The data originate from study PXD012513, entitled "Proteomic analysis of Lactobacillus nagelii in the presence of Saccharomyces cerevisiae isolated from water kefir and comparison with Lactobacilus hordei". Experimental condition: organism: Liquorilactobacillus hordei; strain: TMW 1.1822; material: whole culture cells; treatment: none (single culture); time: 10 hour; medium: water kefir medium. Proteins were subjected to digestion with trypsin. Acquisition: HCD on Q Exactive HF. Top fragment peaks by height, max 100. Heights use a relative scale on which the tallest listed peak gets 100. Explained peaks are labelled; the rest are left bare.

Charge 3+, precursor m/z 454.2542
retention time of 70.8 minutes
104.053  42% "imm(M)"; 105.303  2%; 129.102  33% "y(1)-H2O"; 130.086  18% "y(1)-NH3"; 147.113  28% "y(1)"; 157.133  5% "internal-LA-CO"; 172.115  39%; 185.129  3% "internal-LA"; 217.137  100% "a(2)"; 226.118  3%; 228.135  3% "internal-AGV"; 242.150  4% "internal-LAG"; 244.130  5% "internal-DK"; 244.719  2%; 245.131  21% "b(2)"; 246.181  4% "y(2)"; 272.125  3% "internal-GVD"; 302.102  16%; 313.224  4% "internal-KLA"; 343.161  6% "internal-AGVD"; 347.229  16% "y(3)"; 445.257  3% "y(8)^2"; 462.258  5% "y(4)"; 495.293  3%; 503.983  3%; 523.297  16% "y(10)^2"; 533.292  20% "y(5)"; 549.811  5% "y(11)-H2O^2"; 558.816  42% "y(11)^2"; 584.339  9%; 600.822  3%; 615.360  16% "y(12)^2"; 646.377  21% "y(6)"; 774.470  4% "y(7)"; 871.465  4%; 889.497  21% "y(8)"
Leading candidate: MLAGVDKLADTVK
ID confidence: 99%
Monoisotopic mass: 1359.7432 Da
Share of listed intensity explained: 84%
Source protein: Chaperonin GroEL (groEL, A0A3Q8CLF6)
Location: 15-27
Precursor neutral mass: 1359.741 Da
Order taken from the database: G4-V5